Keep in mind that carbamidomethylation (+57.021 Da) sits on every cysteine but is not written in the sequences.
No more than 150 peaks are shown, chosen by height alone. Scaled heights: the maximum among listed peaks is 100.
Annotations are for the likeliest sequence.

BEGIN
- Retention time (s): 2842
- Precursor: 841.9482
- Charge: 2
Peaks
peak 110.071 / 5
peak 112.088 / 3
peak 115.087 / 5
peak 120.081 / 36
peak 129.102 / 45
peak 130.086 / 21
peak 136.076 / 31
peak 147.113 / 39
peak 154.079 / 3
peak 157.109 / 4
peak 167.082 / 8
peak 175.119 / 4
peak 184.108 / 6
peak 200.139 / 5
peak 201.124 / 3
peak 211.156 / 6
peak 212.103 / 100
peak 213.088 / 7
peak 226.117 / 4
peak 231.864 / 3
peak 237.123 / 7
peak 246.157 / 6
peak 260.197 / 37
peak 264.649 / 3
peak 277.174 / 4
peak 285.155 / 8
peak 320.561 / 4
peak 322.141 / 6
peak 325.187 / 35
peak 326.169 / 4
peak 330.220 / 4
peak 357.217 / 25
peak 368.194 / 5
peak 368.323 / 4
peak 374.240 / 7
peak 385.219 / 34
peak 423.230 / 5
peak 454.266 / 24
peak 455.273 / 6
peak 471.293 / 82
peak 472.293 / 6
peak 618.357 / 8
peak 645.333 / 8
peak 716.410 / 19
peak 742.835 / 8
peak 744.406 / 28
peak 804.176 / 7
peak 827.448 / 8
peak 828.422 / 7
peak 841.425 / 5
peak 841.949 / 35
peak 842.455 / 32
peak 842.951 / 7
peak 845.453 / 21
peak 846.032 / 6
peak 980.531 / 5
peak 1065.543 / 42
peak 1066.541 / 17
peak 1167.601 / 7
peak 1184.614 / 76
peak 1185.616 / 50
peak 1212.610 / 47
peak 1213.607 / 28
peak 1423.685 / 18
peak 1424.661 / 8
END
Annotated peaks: 147.113 is y(1), 260.197 is y(2), 374.240 is y(3), 471.293 is y(4), 618.357 is y(5), 385.219 is b(3), 645.333 is b(5), 744.406 is b(6), 845.453 is b(7), 423.230 is b(7)(2+), 1065.543 is b(9), 1212.610 is b(10), 129.102 is y(1)-H2O, 130.086 is y(1)-NH3, 357.217 is y(3)-NH3, 454.266 is y(4)-NH3, 368.194 is b(3)-NH3, 827.448 is b(7)-H2O, 828.422 is b(7)-NH3, 716.410 is a(6), 1184.614 is a(10), 841.949 is p(2+), 184.108 is int. PN-CO, 201.124 is int. VT, 212.103 is int. PN, 322.141 is int. TYG, 325.187 is int. PNL, 326.169 is int. VEP, 112.088 is imm. R-NH3, 120.081 is imm. F, 136.076 is imm. Y, 455.273 is y(4)-NH3 iso1, 472.293 is y(4) iso1, 842.455 is p(2+) iso1, 842.951 is p(2+) iso2, 1066.541 is b(9) iso1, 1185.616 is a(10) iso1, 1213.607 is b(10) iso1
Interpretation: RVEPYVTYGFPNLK [high, 99%]
Modifications: none | Monoisotopic mass: 1681.8828 Da | Precursor error: -0.6 ppm | From protein: Large ribosomal subunit protein uL30y (RPL7B, P60040) | Order taken from the database: R1-E3, P4-Y5, Y8-G9

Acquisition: Sample organism: Arabidopsis thaliana. The study examines how abscisic acid signalling regulates mRNA translation efficiency in Arabidopsis through the RNA-binding proteins GRP7 and GRP8. In this proteomics part, FLAG-tagged ribosomal protein eL18 was immunoprecipitated from transgenic seedlings to identify ribosome-associated proteins, with wild-type Col-0 seedlings as the negative control. Sample details: material: seedlings, 3 days old; strain: Col-0; genotype: pACTIN2::FLAG-eL18y transgenic; extract: anti-FLAG immunoprecipitate; method: in-gel digest, nanoLC-MS/MS Q Exactive. The peptides come from proteins digested with trypsin. MS/MS fragmentation: HCD.